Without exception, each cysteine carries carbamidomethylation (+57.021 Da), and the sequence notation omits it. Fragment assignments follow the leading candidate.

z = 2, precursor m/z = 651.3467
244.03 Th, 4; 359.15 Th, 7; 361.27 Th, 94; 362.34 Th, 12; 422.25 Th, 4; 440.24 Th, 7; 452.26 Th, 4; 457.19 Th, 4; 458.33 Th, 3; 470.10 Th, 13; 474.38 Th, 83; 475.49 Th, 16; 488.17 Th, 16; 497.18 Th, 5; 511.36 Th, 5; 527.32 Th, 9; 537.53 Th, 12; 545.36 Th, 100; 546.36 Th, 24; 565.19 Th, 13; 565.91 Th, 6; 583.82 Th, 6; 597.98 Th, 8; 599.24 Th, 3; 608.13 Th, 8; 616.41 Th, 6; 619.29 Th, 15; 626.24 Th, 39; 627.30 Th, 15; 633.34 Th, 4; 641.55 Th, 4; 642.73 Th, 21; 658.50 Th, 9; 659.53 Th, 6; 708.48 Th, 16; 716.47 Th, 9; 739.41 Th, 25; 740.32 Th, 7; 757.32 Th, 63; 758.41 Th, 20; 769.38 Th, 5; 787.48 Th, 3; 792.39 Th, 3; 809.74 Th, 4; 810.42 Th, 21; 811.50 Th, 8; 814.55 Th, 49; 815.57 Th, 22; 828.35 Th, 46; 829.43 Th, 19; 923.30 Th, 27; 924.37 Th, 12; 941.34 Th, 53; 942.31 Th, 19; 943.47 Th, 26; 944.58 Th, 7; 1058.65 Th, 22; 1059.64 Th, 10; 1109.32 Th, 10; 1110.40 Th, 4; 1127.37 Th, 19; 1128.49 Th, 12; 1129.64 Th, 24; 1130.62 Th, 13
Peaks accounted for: 545.36 y4+ | 361.27 y2+ | 474.38 y3+ | 757.32 y6+ or b8+ | 941.34 b10+ | 814.55 y7+ | 828.35 b9+ | 626.24 b7-H2O+ | 943.47 y8+ | 739.41 b8-H2O+ | 546.36 y4+ iso1 | 1129.64 y10+ | 1058.65 y9+ | 815.57 y7+ iso1 | 810.42 b9-H2O+ | 829.43 b9+ iso1 | 942.31 b10+ iso1 | 475.49 y3+ iso1 | 488.17 b5+ | 627.30 b7-H2O+ iso1 | 1130.62 y10+ iso1 | 470.10 b5-H2O+ | 362.34 y2+ iso1 | 1059.64 y9+ iso1 | 658.50 y5+ | 527.32 y4-H2O+ or b6-H2O+ | 811.50 b9-H2O+ iso1 | 359.15 b4+ | 944.58 y8+ iso1 | 740.32 b8-H2O+ iso1 | 244.03 b3+ | 457.19 y3-NH3+
ID: TAADEGVLALWR, secure
Modified residues: none | Molecular formula: C58H92N16O18 | Calculated monoisotopic mass: 1300.6776 Da | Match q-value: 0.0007 | Observed mass: 1300.679 Da

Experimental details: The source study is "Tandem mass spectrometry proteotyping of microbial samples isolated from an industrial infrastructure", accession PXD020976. Digest: trypsin. Spectra were acquired on LTQ Orbitrap. Fragment masses are of low resolution, good to about 0.5 m/z.